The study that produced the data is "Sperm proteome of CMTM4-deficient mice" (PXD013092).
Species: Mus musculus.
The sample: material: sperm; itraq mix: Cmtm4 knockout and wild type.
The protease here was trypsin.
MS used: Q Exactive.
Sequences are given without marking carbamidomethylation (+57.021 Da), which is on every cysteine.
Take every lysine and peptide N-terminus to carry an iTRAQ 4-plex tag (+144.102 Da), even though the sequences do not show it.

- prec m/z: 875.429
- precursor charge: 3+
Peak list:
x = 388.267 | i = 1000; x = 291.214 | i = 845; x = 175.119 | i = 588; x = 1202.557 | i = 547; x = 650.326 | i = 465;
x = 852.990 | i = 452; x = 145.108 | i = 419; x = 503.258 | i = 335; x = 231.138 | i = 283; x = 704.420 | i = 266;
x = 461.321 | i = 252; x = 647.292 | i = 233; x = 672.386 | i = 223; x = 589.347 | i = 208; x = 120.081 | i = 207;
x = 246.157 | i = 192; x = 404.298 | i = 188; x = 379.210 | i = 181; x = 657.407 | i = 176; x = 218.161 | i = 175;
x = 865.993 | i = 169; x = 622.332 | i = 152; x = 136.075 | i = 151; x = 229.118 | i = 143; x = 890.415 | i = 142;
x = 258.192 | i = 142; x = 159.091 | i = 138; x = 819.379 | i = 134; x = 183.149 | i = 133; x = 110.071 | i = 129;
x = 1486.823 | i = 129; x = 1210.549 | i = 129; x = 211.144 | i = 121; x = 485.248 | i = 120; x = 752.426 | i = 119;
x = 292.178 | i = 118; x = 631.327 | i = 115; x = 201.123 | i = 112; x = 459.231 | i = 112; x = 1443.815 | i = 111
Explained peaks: 120.081 (immonium F), 145.108 (whole tag), 175.119 (y1+), 246.157 (a1+), 485.248 (b3-H2O+), 503.258 (b3+), 622.332 (a4+), 647.292 (y6+), 650.326 (b4+), 819.379 (y8+), 890.415 (y9+), 1202.557 (y12+), 1210.549 (b9+)
Putative IDs:
1. ETQFPSFDNLVPSQATAGPCASR, probability 90%
Bond coverage: 8 of 22 | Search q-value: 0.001 | Protein: IQ domain-containing protein N (Iqcn, A0A1D5RMD1) | Stretches of unproven order: E1-Q3, P5-N9, L10-V11, P12-Q14, T16-A17, G18-S22